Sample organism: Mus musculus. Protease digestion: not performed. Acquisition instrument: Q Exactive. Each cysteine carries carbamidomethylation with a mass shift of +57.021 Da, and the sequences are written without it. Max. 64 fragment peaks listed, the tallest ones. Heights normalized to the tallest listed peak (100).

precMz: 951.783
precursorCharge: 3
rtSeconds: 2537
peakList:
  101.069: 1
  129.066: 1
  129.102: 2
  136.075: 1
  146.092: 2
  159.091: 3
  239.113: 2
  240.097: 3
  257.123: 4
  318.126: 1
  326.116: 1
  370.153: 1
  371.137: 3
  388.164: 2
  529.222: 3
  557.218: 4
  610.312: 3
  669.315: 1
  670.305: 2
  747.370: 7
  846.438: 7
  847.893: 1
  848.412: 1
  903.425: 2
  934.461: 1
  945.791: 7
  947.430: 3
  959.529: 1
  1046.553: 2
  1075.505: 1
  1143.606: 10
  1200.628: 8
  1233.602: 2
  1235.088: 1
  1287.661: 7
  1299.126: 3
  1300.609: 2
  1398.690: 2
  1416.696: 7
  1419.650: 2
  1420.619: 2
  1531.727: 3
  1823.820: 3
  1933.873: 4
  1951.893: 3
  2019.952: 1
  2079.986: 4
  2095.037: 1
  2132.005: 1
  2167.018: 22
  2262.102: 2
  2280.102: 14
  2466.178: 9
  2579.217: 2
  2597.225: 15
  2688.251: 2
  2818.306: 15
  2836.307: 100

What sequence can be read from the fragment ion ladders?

The 3+ precursor at m/z 951.783 corresponds to a neutral mass of 2852.327 Da.

We read the y series from the C-terminus, starting from water plus a proton (19.018):
y2 326.116: +307.098 = a gap that fits C(+57.02) + F (order open)
y4 610.312: +284.196 = a gap that fits K + R (order open)
y5 747.370: +137.058 = H
y6 846.438: +99.068 = V
y7 959.529: +113.091 = L/I
y8 1046.553: +87.024 = S
y9 1143.606: +97.053 = P
y10 1200.628: +57.022 = G
y11 1287.661: +87.033 = S
y12 1416.696: +129.035 = E
y13 1531.727: +115.031 = D
y15 1823.820: +292.093 = a gap that fits E + Y (order open)
y16 1951.893: +128.073 = Q
y17 2079.986: +128.093 = K
y18 2167.018: +87.032 = S
y19 2280.102: +113.084 = L/I
y20 2466.178: +186.076 = W
y21 2597.225: +131.047 = M
Last y ion to whole peptide (MH+): 256.11 = tentatively Q + Q

From the N-terminus, the b series, with one proton (1.007) as its origin:
b2 257.123: +256.116 = tentatively Q + Q
b3 388.164: +131.041 = M
b ion 2688.251: +2300.087 = an unassigned stretch
The last b ion falls 147.07 short of MH+ minus water, which corresponds to F

Between the cleavages of b 2688.251 and y 326.116, by the precursor mass: 160.03 = C(+57.02)

Together the steps give <256.116>MWLSKQ<292.093>DESGPSLVH<284.196>CF, with each open stretch written as its mass. L stands for leucine or isoleucine, which have the same mass.

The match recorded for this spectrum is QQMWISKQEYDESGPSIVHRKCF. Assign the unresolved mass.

QQ weighs 256.117, for the gap of 256.116.
EY weighs 292.106, for the gap of 292.093.
RK weighs 284.196, for the gap of 284.196.
The whole peptide comes to 2852.337 Da, against 2852.327 measured.

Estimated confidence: secure, 99%
Identified fragments: 2167.018 = y18, 2597.225 = y21, 2280.102 = y19, 1143.606 = y9, 2466.178 = y20, 1200.628 = y10, 1287.661 = y11, 1416.696 = y12, 846.438 = y6, 747.370 = y5, 557.218 = b4-NH3, 2079.986 = y17, 257.123 = b2, 1933.873 = y16-H2O, 240.097 = b2-NH3, 1951.893 = y16, 610.312 = y4, 159.091 = Imm-W, 1823.820 = y15, 371.137 = b3-NH3, 1531.727 = y13, 1233.602 = y20 2+, 388.164 = b3, 2688.251 = b22, 239.113 = b2-H2O, 2262.102 = y19-H2O, 1398.690 = y12-H2O, 2579.217 = y21-H2O, 1420.619 = b11-NH3, 670.305 = b5-NH3, 1046.553 = y8, 959.529 = y7, 318.126 = internal MW, 370.153 = b3-H2O, 101.069 = a1, 1075.505 = y18-NH3 2+, 847.893 = y14 2+, 136.075 = Imm-Y, 669.315 = b5-H2O, 326.116 = y2